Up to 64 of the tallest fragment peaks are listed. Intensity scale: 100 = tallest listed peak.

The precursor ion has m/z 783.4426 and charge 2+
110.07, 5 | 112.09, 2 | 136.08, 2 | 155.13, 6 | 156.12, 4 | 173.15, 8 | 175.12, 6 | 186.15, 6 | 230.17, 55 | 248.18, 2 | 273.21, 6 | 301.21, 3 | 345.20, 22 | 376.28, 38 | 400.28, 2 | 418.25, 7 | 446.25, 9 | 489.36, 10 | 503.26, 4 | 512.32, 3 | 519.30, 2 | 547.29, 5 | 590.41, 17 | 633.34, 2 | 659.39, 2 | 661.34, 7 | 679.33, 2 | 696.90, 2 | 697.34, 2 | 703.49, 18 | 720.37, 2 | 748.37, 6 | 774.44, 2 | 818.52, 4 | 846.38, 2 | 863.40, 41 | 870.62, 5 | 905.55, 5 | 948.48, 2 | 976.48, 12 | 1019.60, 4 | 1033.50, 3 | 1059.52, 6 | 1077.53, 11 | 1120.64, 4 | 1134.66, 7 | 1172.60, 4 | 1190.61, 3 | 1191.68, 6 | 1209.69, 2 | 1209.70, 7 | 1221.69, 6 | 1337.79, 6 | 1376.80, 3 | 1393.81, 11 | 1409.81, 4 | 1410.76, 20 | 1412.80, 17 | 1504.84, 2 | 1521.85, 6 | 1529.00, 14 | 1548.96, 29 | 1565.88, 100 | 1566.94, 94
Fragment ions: y1 at 376.28 | y2 at 489.36 | y3 at 590.41 | y4 at 703.49 | y5 at 818.52 | y6 at 905.55 | y7 at 1019.60 | y8 at 1120.64 | y9 at 1221.69 | b1 at 345.20 | b2 at 446.25 | b3 at 547.29 | b4 at 661.34 | b5 at 748.37 | b6 at 863.40 | b7 at 976.48 | b8 at 1077.53 | b9 at 1190.61 | b8-H2O at 1059.52 | b9-H2O at 1172.60 | a2 at 418.25 | a3 at 519.30 | a4 at 633.34 | a5 at 720.37 | a7 at 948.48 | p-H2O^2+ at 774.44 | p at 1565.88 | tag ion at 230.17
Leading candidate: (+229.16)-DTTNSDITIK(+229.16)
Posterior probability: 50%
Could also be: (+229.16)-DTTNSDLTIK(+229.16) (confidence 50%)
The I/L forms fit the peaks equally well.

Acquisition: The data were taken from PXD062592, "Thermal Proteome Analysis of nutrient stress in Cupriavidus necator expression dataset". The origin of the sample is Cupriavidus necator H16. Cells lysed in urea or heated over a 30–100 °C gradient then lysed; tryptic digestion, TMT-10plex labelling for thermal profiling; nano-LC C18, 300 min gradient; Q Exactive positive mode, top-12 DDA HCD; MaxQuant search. The sample: strain: H16; material: cells. The peptides come from proteins digested with trypsin. Data were collected on Q Exactive. Fragments with a clear isotope pattern were recalculated as singly charged ions.